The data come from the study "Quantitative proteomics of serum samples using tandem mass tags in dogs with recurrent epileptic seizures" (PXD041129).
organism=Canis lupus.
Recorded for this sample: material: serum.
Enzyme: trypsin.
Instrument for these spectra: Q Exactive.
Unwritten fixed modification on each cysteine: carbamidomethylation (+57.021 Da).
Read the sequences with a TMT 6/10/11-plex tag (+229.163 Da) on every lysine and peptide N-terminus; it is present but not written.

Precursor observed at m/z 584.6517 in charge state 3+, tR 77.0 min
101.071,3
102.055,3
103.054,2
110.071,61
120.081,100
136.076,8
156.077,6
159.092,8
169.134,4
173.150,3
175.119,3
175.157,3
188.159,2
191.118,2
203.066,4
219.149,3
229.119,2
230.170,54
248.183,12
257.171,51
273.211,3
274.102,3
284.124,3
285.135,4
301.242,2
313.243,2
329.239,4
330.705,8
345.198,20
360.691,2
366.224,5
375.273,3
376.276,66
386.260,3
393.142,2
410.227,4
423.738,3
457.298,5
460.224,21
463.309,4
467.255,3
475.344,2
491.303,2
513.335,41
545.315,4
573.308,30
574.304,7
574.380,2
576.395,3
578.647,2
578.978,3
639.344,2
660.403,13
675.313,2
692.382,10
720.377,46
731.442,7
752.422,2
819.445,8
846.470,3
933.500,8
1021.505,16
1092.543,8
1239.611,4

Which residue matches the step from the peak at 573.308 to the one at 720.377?
Delta = 147.069; match: phenylalanine (F) (residue mass 147.068).

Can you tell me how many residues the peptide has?
Its length is 11 residues.

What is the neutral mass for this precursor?
With 1.00728 as the proton mass, (m/z − 1.00728) × 3 = 1750.933 Da.

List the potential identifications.
N(deam)DLFVSDAFHK (99%)

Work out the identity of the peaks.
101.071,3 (n/a)
102.055,3 (n/a)
103.054,2 (n/a)
110.071,61 (imm(H))
120.081,100 (imm(F))
136.076,8 (n/a)
156.077,6 (n/a)
159.092,8 (n/a)
169.134,4 (n/a)
173.150,3 (n/a)
175.119,3 (n/a)
175.157,3 (n/a)
188.159,2 (n/a)
191.118,2 (n/a)
203.066,4 (int. SD)
219.149,3 (n/a)
229.119,2 (int. DL)
230.170,54 (intact tag)
248.183,12 (n/a)
257.171,51 (y_2++)
273.211,3 (n/a)
274.102,3 (int. SDA)
284.124,3 (n/a)
285.135,4 (int. FH)
301.242,2 (n/a)
313.243,2 (n/a)
329.239,4 (n/a)
330.705,8 (y_3++)
345.198,20 (b_1+)
360.691,2 (n/a)
366.224,5 (y_4++)
375.273,3 (n/a)
376.276,66 (y_1+)
386.260,3 (n/a)
393.142,2 (n/a)
410.227,4 (n/a)
423.738,3 (y_5++)
457.298,5 (n/a)
460.224,21 (b_2+)
463.309,4 (n/a)
467.255,3 (y_6++)
475.344,2 (n/a)
491.303,2 (n/a)
513.335,41 (y_2+)
545.315,4 (a_3+)
573.308,30 (b_3+)
574.304,7 (n/a)
574.380,2 (n/a)
576.395,3 (n/a)
578.647,2 (prec-H2O+++)
578.978,3 (prec-NH3+++)
639.344,2 (n/a)
660.403,13 (y_3+)
675.313,2 (n/a)
692.382,10 (a_4+)
720.377,46 (b_4+)
731.442,7 (y_4+)
752.422,2 (n/a)
819.445,8 (b_5+)
846.470,3 (y_5+)
933.500,8 (y_6+)
1021.505,16 (b_7+)
1092.543,8 (b_8+)
1239.611,4 (b_9+)